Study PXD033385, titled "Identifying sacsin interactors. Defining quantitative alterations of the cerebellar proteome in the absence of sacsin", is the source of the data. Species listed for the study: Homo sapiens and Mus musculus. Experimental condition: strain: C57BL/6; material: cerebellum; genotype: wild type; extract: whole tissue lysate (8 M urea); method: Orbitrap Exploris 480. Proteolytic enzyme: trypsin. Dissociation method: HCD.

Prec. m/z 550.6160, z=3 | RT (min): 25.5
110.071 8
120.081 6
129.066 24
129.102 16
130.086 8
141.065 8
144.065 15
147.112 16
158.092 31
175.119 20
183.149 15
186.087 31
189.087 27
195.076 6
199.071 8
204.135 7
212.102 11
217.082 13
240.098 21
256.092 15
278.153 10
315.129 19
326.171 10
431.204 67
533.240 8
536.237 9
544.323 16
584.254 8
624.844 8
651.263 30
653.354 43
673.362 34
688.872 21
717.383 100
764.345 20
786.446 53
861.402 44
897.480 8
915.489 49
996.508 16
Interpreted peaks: y1 +R 175.119; y12 2+ 624.844; y13 2+ +G 653.354; y14 2+ +A 688.872; y15 2+ +G 717.383; b2 +DT 217.082; y1-NH3 158.092; b2-H2O 199.071; b3-H2O 256.092; a2 189.087; imm F 120.081
Ranked matches:
#1 DTGAGSIREAGGAFGKR, 90%
Precursor mass error: -1.2 ppm | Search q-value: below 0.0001 | Source protein: ATPase inhibitor, mitochondrial (Atp5if1, O35143) | Precursor neutral mass: 1648.826 Da | Stretches of unproven order: D1-T2, S6-K16
Likely interfering peptide: NAELEQQLR [z=2] - b2 186.087; b3 315.129; y4 544.323; y5 673.362; y6 786.446; y7 915.489